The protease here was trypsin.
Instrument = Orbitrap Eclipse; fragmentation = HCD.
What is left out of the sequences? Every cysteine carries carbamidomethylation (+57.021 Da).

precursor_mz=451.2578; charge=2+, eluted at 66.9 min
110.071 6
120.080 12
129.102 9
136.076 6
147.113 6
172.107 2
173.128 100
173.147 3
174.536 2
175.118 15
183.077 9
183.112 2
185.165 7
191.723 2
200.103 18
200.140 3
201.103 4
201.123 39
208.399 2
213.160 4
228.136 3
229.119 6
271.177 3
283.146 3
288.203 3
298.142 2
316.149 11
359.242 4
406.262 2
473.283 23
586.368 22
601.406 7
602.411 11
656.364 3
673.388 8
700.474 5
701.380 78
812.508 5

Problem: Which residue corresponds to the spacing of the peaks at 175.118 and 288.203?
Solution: Here the gap is 113.085, a match for leucine or isoleucine (L/I) with its residue mass of 113.084.

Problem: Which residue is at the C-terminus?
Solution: R = arginine.

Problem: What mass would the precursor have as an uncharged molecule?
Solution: It is 900.501 Da, since (m/z − 1.00728) × 2 gives that value.

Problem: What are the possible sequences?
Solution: SLDINALR (99%)

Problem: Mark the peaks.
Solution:
173.128 a2
175.118 y1
183.112 b2-18
200.140 IN-28 internal
201.123 b2
228.136 IN internal
229.119 LD internal
271.177 y2-17
288.203 y2
298.142 b3-18
316.149 b3
359.242 y3
473.283 y4
586.368 y5

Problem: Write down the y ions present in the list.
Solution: y1, y2, y3, y4 and y5.